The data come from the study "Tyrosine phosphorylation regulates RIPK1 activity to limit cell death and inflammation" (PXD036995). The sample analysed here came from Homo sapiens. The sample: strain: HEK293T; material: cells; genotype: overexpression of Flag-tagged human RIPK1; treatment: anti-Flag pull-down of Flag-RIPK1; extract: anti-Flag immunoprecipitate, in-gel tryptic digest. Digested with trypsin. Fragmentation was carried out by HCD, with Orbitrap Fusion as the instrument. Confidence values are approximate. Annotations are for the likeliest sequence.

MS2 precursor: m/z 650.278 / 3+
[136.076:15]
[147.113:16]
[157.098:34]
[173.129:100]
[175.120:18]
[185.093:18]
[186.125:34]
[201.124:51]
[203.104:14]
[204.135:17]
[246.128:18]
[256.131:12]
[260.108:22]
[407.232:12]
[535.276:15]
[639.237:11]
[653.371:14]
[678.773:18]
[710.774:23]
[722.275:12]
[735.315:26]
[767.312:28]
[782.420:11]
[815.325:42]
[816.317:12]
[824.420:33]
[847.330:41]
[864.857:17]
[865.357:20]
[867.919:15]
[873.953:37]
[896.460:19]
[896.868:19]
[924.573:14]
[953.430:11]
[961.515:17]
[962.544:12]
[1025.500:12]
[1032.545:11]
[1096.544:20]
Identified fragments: 175.12 = y1 +R | 639.24 = y5 | 710.77 = y11^2 | 767.31 = y12^2 +I | 847.33 = y13^2 +C(+57.02) | 896.87 = y14^2 +V | 157.10 = b2 +GV | 722.28 = y6-CH4SO | 678.77 = y11-CH4SO^2 | 735.32 = y12-CH4SO^2
Putative peptide: GVVC(+57.02)IDEFDKM(+15.99)SDM(+15.99)DR (90%)
Formula: C78H125N21O31S3 | Share of listed intensity explained: 26% | Backbone bonds with an ion: 6 of 15 | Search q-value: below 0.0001 | Protein match: DNA replication licensing factor MCM3 (MCM3, P25205) | Position in protein: 404-419 | Precursor neutral mass: 1947.812 Da | Order not shown by the fragments: G1-V2, D6-M11, S12-D15
Probably mixed in: TTAENEFVM(+15.99)LK (2+, m/z 649.82): 147.11 = y1 | 203.10 = b2 | 407.23 = y3 | 653.37 = y5 | 782.42 = y6 | 896.46 = y7 | 1025.50 = y8 | 1096.54 = y9